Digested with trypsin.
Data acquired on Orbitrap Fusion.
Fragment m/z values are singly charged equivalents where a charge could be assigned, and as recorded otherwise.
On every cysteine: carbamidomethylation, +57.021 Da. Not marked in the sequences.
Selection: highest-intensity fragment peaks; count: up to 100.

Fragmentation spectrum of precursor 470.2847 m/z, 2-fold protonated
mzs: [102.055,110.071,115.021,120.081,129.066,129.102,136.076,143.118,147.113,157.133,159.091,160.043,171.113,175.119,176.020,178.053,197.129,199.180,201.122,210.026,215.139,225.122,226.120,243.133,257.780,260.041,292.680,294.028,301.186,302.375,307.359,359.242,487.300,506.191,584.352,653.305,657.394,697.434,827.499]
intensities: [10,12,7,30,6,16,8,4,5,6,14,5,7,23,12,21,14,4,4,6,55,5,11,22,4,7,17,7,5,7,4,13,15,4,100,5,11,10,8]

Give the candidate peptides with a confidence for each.
1. EILPQIAR	99%

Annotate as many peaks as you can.
mz,ion
102.06,a1
175.12,y1
215.14,a2
225.12,b2-H2O
226.12,int PQ
243.13,b2
292.68,y5(2+)
359.24,y3
487.30,y4
584.35,y5
697.43,y6

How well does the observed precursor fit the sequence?
The theoretical m/z is 470.2847, which gives an error of -0.1 ppm.

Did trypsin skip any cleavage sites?
There are none.

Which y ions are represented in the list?
y1, y3, y4, y5 and y6.